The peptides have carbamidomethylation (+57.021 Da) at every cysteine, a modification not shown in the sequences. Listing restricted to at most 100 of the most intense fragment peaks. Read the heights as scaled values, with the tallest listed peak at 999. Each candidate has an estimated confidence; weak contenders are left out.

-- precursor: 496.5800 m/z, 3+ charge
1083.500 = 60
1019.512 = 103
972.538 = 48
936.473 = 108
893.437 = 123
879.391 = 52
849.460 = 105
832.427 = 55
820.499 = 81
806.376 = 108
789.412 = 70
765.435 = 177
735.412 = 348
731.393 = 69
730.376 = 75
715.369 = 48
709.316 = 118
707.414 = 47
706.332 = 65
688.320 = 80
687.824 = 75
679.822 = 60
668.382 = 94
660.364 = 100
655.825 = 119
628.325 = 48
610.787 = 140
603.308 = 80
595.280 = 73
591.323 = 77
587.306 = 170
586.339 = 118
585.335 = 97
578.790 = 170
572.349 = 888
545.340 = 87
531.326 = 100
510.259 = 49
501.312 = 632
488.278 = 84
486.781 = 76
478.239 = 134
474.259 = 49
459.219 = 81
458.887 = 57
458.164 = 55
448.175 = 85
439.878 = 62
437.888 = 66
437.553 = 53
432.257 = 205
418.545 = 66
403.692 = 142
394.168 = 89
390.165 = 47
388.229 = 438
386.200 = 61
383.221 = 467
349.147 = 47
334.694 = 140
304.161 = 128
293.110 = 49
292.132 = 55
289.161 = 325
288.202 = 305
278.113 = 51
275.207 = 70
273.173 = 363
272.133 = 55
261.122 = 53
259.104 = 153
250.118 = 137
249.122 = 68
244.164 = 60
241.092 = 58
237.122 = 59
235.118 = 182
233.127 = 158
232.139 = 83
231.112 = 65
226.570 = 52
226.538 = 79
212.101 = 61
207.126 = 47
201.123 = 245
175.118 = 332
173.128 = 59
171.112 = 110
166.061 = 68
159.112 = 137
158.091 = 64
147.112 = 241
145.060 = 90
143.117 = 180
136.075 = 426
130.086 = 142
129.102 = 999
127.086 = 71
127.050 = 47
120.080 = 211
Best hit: IGPHM[Oxidation]FEDLKER
Certainty: 99%
Could also be: n/a
Mods: oxidation on M5
Molecular formula: C65H102N18O20S
Calculated mass: 1486.7238 Da
Mass error: -3.8 ppm
Share of listed intensity explained: 22%
Backbone bonds with an ion: 11 of 11
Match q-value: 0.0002
Protein: Dinitrogenase iron-molybdenum cofactor biosynthesis domain-containing protein (Ferpe_1872, H9UEH8)
Marked peaks: {"175.118": "y1", "304.161": "y2", "432.257": "y3", "545.340": "y4", "273.173": "y4++", "660.364": "y5", "789.412": "y6", "936.473": "y7", "1083.500": "y8", "610.787": "y9++", "439.878": "y10+++", "687.824": "y11++", "458.887": "y11+++", "171.112": "b2", "158.091": "y1-NH3", "386.200": "y6-H2O++", "1019.512": "y8-CH4SO", "578.790": "y9-CH4SO++", "655.825": "y11-CH4SO++", "879.391": "b8-CH4SO", "143.117": "a2", "120.080": "imm F", "459.219": "y11+++ M+1", "688.320": "y11++ M+1"}
Likely interfering peptide: GSNYALVGGR (2+), giving b2 145.060, y2 232.139, b3 259.104, y3 289.161, y4 388.229, y5 501.312, y6 572.349, y7 735.412, y8 849.460

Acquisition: The sample analysed here came from Fervidobacterium pennivorans DSM 9078. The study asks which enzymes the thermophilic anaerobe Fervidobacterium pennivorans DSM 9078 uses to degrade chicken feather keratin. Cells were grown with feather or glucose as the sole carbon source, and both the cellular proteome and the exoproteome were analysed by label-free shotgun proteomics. Recorded for this sample: strain: DSM 9078; genome: CP003260. The protease used was trypsin. The instrument in this experiment was Orbitrap Exploris 480.